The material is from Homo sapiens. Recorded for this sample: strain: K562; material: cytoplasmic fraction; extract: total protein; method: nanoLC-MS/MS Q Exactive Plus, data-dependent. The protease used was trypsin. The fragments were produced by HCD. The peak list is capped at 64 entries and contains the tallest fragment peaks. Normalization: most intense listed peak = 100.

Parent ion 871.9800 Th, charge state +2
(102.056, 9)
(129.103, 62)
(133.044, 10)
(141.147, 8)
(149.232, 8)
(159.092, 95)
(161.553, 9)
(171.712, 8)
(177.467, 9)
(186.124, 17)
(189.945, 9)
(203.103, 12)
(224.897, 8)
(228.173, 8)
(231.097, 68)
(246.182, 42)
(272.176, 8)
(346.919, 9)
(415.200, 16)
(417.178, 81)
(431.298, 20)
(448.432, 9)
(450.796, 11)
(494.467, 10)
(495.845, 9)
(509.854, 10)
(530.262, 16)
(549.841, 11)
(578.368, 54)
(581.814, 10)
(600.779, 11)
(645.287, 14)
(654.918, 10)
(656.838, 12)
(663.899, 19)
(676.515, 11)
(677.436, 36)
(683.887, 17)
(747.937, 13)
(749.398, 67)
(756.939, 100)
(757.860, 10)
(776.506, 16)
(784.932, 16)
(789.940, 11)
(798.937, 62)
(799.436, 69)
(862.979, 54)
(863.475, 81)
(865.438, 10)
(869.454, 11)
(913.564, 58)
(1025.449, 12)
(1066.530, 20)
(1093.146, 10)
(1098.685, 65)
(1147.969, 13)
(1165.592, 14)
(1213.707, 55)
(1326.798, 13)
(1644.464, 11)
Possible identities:
#1 TEWLDGKHVVFGKVK, probability 99%
Modifications: none
Monoisotopic mass: 1741.9515 Da
Matched intensity: 81%
Backbone bonds with an ion: 11 of 14
From protein: Peptidyl-prolyl cis-trans isomerase A (PPIA, P62937)
Residues: 119-133
Order taken from the database: T1-E2, G6-K7, G12-K13
Marked peaks: 756.939 y13 2+; 159.092 immonium W; 863.475 p-NH3 2+; 417.178 b3; 799.436 b14 2+ iso1; 231.097 b2; 749.398 b13 2+; 1098.685 y10; 129.103 y1-H2O; 798.937 b14 2+; 913.564 y8; 1213.707 y11; 578.368 y5; 862.979 p-H2O 2+; 246.182 y2; 677.436 y6; 1066.530 b9; 431.298 y4; 663.899 y12 2+; 186.124 internal GK; 530.262 b4; 415.200 internal WLD; 776.506 y7; 645.287 b5; 1165.592 b10; 1326.798 y12; 747.937 y13-H2O 2+; 203.103 a2; 656.838 b11 2+; 549.841 y10 2+; 102.056 immonium E; 228.173 y2-H2O